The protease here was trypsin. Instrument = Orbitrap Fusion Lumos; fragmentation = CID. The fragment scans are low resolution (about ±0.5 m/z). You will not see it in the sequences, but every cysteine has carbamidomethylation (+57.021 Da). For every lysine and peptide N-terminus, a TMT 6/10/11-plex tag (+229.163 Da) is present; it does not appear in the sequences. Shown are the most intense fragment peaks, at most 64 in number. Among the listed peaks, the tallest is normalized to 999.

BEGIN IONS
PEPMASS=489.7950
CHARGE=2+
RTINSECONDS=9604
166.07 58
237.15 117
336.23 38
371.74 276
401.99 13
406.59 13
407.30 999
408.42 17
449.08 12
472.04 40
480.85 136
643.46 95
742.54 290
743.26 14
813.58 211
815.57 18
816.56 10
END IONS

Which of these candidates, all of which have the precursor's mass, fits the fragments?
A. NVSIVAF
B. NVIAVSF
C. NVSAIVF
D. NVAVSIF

A, NVSIVAF.

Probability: 99%
Explained peaks: 166.07 y1, 237.15 y2, 336.23 y3, 643.46 b4, 742.54 b5, 813.58 b6, 480.85 precursor-H2O(2+)